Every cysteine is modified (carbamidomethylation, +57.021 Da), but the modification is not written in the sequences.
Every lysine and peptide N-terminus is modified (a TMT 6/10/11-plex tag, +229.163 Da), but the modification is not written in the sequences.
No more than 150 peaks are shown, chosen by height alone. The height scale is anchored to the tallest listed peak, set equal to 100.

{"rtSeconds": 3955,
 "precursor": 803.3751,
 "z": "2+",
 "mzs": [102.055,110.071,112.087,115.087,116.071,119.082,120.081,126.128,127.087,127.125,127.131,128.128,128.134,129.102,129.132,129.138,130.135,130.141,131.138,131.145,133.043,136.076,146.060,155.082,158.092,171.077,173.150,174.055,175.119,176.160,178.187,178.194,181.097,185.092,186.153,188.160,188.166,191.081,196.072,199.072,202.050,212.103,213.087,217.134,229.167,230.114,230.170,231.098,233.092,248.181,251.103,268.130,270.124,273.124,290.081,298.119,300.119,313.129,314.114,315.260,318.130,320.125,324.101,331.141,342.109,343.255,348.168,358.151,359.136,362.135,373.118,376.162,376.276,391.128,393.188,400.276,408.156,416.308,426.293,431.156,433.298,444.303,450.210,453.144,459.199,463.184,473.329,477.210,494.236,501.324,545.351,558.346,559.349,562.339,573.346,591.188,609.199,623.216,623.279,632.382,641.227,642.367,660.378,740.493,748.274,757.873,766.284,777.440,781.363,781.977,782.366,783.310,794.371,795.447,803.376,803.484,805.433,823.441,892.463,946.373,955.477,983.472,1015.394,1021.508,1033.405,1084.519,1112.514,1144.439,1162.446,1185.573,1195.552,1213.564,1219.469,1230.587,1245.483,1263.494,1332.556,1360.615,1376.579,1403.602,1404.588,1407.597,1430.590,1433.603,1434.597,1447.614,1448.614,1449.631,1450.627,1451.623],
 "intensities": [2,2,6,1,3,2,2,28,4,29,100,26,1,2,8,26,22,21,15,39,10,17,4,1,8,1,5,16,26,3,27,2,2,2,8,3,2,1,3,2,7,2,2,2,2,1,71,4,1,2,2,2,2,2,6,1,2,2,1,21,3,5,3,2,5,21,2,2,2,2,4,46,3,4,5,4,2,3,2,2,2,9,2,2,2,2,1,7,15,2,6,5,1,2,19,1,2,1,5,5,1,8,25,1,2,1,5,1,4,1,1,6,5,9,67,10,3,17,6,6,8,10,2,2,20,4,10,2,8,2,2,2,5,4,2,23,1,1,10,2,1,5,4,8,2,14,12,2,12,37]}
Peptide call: LTESYCETW[+31.9898]R (high, 90%)
PTMs: dioxidation on W9
Error: +0.8 ppm
Explained intensity: 74%
Cleavages seen: 9 of 9
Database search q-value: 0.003
From protein: Collagen alpha-1(XVIII) chain (COL18A1, P39060)
Species: Homo sapiens
Observed mass: 1604.736 Da
Stretches of unproven order: none
Assignments:
| m/z | ion |
|---|---|
| 175.119 | y1+ |
| 393.188 | y2+ |
| 494.236 | y3+ |
| 623.279 | y4+ |
| 783.310 | y5+ |
| 946.373 | y6+ |
| 1033.405 | y7+ |
| 1162.446 | y8+ |
| 1263.494 | y9+ |
| 343.255 | b1+ |
| 444.303 | b2+ |
| 573.346 | b3+ |
| 660.378 | b4+ |
| 823.441 | b5+ |
| 983.472 | b6+ |
| 1112.514 | b7+ |
| 1213.564 | b8+ |
| 158.092 | y1-NH3+ |
| 376.162 | y2-NH3+ |
| 477.210 | y3-NH3+ |
| 766.284 | y5-NH3+ |
| 1015.394 | y7-H2O+ |
| 1144.439 | y8-H2O+ |
| 1245.483 | y9-H2O+ |
| 426.293 | b2-H2O+ |
| 642.367 | b4-H2O+ |
| 805.433 | b5-H2O+ |
| 1195.552 | b8-H2O+ |
| 315.260 | a1+ |
| 416.308 | a2+ |
| 545.351 | a3+ |
| 632.382 | a4+ |
| 795.447 | a5+ |
| 955.477 | a6+ |
| 1084.519 | a7+ |
| 1185.573 | a8+ |
| 794.371 | prec-H2O++ |
| 803.376 | prec++ |
| 213.087 | TE-H2O internal |
| 231.098 | TE internal |
| 233.092 | SY-H2O internal |
| 251.103 | SY internal |
| 290.081 | CE internal |
| 300.119 | TES-H2O internal |
| 318.130 | TES internal |
| 320.125 | TW[+31.9898] internal |
| 324.101 | YC internal |
| 373.118 | CET-H2O internal |
| 391.128 | CET internal |
| 453.144 | YCE internal |
| 609.199 | CETW[+31.9898] internal |
| 102.055 | immonium E |
| 112.087 | immonium R-NH3 |
| 133.043 | immonium C(cam) |
| 136.076 | immonium Y |
| 230.170 | tag ion |
| 126.128 | tag reporter |
| 127.125 | tag reporter |
| 127.131 | tag reporter |
| 128.128 | tag reporter |
| 128.134 | tag reporter |
| 129.132 | tag reporter |
| 129.138 | tag reporter |
| 130.135 | tag reporter |
| 130.141 | tag reporter |
| 131.138 | tag reporter |
| 131.145 | tag reporter |

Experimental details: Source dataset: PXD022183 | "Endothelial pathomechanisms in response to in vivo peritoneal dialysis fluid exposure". Organism of origin: Homo sapiens. Protein digestion was performed with trypsin. The fragmentation method was HCD, and the measurements were made on Q Exactive.